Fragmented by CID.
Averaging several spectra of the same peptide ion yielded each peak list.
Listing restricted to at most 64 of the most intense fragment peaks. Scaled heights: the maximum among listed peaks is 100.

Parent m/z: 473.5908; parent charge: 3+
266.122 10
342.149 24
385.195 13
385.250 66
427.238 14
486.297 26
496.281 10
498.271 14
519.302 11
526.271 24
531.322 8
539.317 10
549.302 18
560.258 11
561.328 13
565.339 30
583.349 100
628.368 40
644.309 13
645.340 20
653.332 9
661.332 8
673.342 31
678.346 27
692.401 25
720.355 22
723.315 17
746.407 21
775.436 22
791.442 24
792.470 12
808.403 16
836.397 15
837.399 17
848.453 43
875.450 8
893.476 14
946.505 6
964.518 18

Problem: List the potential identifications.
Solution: LFGHAFYPTPLR
Confidence in the match: high

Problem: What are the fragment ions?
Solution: [(266.122, "internal GHA"), (342.149, "internal FGH"), (385.250, "y3"), (486.297, "y4"), (498.271, "a5"), (526.271, "b5"), (565.339, "y5-H2O"), (583.349, "y5"), (645.340, "a6"), (653.332, "y11^2"), (673.342, "b6"), (746.407, "y6"), (808.403, "a7"), (836.397, "b7"), (893.476, "y7"), (946.505, "y8-H2O"), (964.518, "y8")]

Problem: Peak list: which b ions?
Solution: b5, b6 and b7.

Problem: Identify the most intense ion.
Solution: Assignment for m/z 583.349: y5, i.e. the last 5 residues (PTPLR), charge 1+.